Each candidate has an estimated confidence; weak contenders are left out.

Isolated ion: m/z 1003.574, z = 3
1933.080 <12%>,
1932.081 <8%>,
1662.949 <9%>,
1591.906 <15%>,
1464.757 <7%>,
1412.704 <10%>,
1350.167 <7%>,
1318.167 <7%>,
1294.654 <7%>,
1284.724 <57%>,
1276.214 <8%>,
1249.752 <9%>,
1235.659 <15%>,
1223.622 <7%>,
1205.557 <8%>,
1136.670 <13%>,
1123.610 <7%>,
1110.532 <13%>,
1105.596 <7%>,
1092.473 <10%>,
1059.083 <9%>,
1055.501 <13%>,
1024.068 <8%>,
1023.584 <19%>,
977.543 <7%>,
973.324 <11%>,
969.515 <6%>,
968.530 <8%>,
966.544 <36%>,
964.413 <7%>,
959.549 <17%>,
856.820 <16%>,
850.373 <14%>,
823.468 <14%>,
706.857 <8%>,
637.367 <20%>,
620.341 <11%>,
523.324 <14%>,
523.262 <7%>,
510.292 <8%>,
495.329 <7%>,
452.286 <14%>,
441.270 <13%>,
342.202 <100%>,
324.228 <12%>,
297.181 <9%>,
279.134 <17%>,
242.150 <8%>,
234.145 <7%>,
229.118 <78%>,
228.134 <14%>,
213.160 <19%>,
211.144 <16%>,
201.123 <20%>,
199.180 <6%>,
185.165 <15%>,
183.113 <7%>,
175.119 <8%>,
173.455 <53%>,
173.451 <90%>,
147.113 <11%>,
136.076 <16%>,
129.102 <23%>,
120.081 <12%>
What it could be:
* DLLVPLLQANPTAAGADVILSLK[Carbamidomethyl]QYISK [75%]
* none of these [25%]
Precursor neutral mass: 3007.700 Da
Marked peaks: y1 (147.11) | y2 (234.15) | y4 (510.29) | y6 (823.47) | y8 (1023.58) | y9 (1136.67) | y10 (1249.75) | y14 (1591.91) | y15 (1662.95) | y18 (1932.08) | y18^2 (966.54) | y20^2 (1059.08) | y24^2 (1284.72) | b2 (229.12) | b3 (342.20) | b4 (441.27) | y1-H2O (129.10) | y5-H2O (620.34) | y24-NH3^2 (1276.21) | a2 (201.12) | int LV-CO (185.17) | int PL (211.14) | int LV (213.16) | int LQ (242.15) | int PLL (324.23) | int PLLQ (452.29) | int PLLQA (523.32) | int PLLQAN (637.37) | immonium Y (136.08) | y18 isotope (1933.08)

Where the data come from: Species in the dataset: Sulfurospirillum multivorans and Sulfurospirillum cavolei NBRC 109482. Protease for the digest: trypsin. The fragmentation method was HCD, and the measurements were made on Orbitrap Fusion.